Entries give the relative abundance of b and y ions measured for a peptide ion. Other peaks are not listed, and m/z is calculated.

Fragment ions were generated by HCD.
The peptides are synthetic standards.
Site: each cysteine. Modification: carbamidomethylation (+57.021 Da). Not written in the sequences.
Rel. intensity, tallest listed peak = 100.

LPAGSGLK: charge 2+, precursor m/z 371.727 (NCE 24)
147.113;8 "y1"
211.144;5 "b2"
260.197;1 "y2"
315.184;100 "y7++"
461.272;6 "y5"
483.256;2 "b6"
532.309;21 "y6"
629.362;27 "y7"

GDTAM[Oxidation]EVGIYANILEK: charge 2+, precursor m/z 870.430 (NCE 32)
147.113;14 "y1"
173.056;2 "b2"
274.103;20 "b3"
276.155;14 "y2"
345.140;11 "b4"
389.239;32 "y3"
492.176;10 "b5"
502.324;14 "y4"
616.366;18 "y5"
621.218;12 "b6"
687.404;23 "y6"
720.287;7 "b7"
777.308;3 "b8"
850.467;49 "y7"
890.392;3 "b9"
963.551;12 "y8"
1020.572;100 "y9"
1053.456;1 "b10"
1119.641;30 "y10"
1248.683;20 "y11"
1395.719;7 "y12"

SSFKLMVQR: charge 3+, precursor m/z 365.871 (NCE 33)
175.071;9 "b2"
175.119;63 "y1"
303.178;24 "y2"
387.736;10 "y6++"
402.246;38 "y3"
533.286;53 "y4"
563.319;11 "b5"
646.370;100 "y5"
774.465;17 "y6"

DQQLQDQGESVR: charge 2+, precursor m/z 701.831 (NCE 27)
175.119;15 "y1"
244.093;68 "b2"
274.187;6 "y2"
361.219;30 "y3"
372.151;91 "b3"
459.717;3 "y8++"
485.235;38 "b4"
490.262;7 "y4"
516.259;2 "y9++"
547.283;42 "y5"
580.289;14 "y10++"
613.294;6 "b5"
644.318;1 "y11++"
675.342;34 "y6"
728.321;4 "b6"
790.369;71 "y7"
856.380;2 "b7"
913.401;1 "b8"
918.428;100 "y8"
1031.512;64 "y9"
1042.444;2 "b9"
1129.476;1 "b10"
1159.570;26 "y10"
1228.544;1 "b11"

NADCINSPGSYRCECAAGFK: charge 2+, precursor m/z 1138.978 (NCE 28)
294.181;6 "y2"
351.203;28 "y3"
422.240;26 "y4"
461.145;16 "b4"
493.277;9 "y5"
653.308;8 "y6"
775.304;21 "b7"
852.367;8 "y15++"
988.924;100 "y17++"
992.391;9 "b18++"
1046.438;29 "y18++"
1098.482;9 "y9"
1502.651;30 "y13"
1589.683;9 "y14"
1624.648;7 "b14"

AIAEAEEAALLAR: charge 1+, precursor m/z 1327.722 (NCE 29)
175.119;72 "y1"
246.156;9 "y2"
359.240;11 "y3"
385.208;9 "b4"
456.245;9 "b5"
472.324;8 "y4"
543.361;13 "y5"
585.288;18 "b6"
614.398;100 "y6"
714.330;26 "b7"
743.441;71 "y7"
785.368;55 "b8"
856.405;89 "b9"
872.484;5 "y8"
943.521;100 "y9"
969.489;51 "b10"
1072.563;6 "y10"
1082.573;22 "b11"
1143.600;8 "y11"
1153.610;5 "b12"

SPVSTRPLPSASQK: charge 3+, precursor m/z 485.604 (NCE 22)
147.113;2 "y1"
185.092;24 "b2"
275.171;1 "y2"
284.160;13 "b3"
309.166;8 "y6++"
314.674;6 "b6++"
362.203;1 "y3"
363.201;1 "b7++"
371.193;3 "b4"
414.235;1 "y8++"
419.743;11 "b8++"
433.241;1 "y4"
468.269;1 "b9++"
472.240;1 "b5"
492.285;3 "y9++"
511.785;1 "b10++"
520.273;2 "y5"
542.809;16 "y10++"
547.304;1 "b11++"
586.325;100 "y11++"
590.820;1 "b12++"
617.325;10 "y6"
628.341;2 "b6"
635.859;97 "y12++"
654.849;1 "b13++"
684.386;6 "y13++"
827.462;2 "y8"
838.478;3 "b8"

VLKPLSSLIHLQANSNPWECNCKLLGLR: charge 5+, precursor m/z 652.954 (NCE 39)
175.119;58 "y1"
213.160;24 "b2"
288.203;11 "y2"
325.192;1 "y8+++"
341.255;6 "b3"
345.224;100 "y3"
350.247;3 "y6++"
430.263;8 "y7++"
438.307;3 "b4"
443.947;1 "b12+++"
458.309;95 "y4"
487.284;6 "y8++"
515.927;18 "y12+++"
544.845;9 "b10++"
551.392;2 "b5"
567.300;27 "y9++"
571.393;84 "y5"
601.387;3 "b11++"
631.821;28 "y10++"
638.424;2 "b6"
665.416;7 "b12++"
699.488;23 "y6"
700.935;5 "b13++"
724.860;26 "y11++"
757.956;2 "b14++"
773.387;36 "y12++"
801.472;2 "b15++"
838.540;2 "b8"
859.518;16 "y7"
951.624;3 "b9"
973.561;19 "y8"
1088.683;2 "b10"
1133.592;24 "y9"
1262.634;31 "y10"
1448.714;6 "y11"
1545.766;3 "y12"

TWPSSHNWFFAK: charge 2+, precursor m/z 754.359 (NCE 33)
147.113;25 "y1"
218.150;20 "y2"
288.134;32 "b2"
365.218;13 "y3"
475.238;7 "y7++"
518.754;11 "y8++"
562.270;14 "y9++"
610.796;100 "y10++"
681.307;7 "b11++"
698.366;10 "y5"
703.836;4 "y11++"
812.409;18 "y6"
949.468;9 "y7"
1036.500;11 "y8"
1123.532;13 "y9"
1143.501;3 "b9"
1220.585;62 "y10"

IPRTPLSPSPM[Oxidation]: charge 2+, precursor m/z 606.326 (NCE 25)
166.053;20 "y1"
211.144;3 "b2"
263.106;100 "y2"
350.138;3 "y3"
367.245;2 "b3"
431.761;1 "b8++"
447.191;23 "y4"
468.293;4 "b4"
475.277;2 "b9++"
523.803;4 "b10++"
534.223;8 "y5"
678.430;10 "b6"
744.360;3 "y7"
765.462;34 "b7"
845.407;2 "y8"
862.515;1 "b8"
949.547;67 "b9"
1098.561;4 "y10"

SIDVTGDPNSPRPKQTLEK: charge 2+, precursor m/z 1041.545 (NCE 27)
316.150;31 "b3"
415.219;13 "b4"
490.287;6 "y4"
516.266;6 "b5"
688.315;16 "b7"
697.891;100 "y12++"
783.915;8 "y14++"
883.973;22 "y16++"
968.492;16 "b18++"
1096.647;10 "y9"
1394.775;48 "y12"
1566.823;6 "y14"
1667.871;13 "y15"

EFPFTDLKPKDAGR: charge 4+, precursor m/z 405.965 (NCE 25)
175.119;4 "y1"
209.606;1 "y4++"
232.140;2 "y2"
273.653;1 "y5++"
277.118;4 "b2"
295.515;44 "y8+++"
303.178;9 "y3"
322.180;38 "y6++"
333.858;1 "y9+++"
367.540;5 "y10+++"
374.171;1 "b3"
386.227;10 "y7++"
401.885;1 "b10+++"
416.563;13 "y11+++"
418.204;7 "y4"
442.769;20 "y8++"
448.914;100 "y12+++"
497.937;1 "y13+++"
500.283;16 "y9++"
538.277;1 "b9++"
546.299;5 "y5"
550.807;55 "y10++"
602.324;1 "b10++"
624.341;34 "y11++"
643.352;25 "y6"
672.867;1 "y12++"
746.401;1 "y13++"
771.447;1 "y7"
884.531;1 "y8"
999.558;1 "y9"